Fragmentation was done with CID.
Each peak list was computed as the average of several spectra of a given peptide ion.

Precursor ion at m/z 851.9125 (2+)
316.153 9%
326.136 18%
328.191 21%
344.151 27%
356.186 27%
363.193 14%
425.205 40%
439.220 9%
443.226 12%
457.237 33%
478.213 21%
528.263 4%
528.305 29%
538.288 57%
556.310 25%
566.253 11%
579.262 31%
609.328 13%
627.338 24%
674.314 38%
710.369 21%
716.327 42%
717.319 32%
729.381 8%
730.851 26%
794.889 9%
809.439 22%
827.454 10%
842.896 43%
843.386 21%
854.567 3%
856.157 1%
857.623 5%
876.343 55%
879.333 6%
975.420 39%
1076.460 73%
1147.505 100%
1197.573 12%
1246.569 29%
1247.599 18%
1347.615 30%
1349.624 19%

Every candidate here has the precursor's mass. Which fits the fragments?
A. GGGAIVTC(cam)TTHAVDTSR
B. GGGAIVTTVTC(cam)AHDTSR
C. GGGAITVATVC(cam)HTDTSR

Option C. Matching the b and y ions to the spectrum gives 11 for A, 9 for B and 18 for C.

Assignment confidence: 99%
Peak labels:
328.191: a5
356.186: b5
363.193: y3
439.220: b6-H2O
457.237: b6
478.213: y4
528.305: a7
538.288: b7-H2O
556.310: b7
579.262: y5
609.328: b8-H2O
627.338: b8
674.314: y12^2
710.369: b9-H2O
716.327: y6
717.319: y6 iso1
730.851: y13^2
794.889: y15^2
809.439: b10-H2O
827.454: b10
842.896: prec-H2O^2
843.386: prec-NH3^2
876.343: y7
975.420: y8
1076.460: y9
1147.505: y10
1246.569: y11
1347.615: y12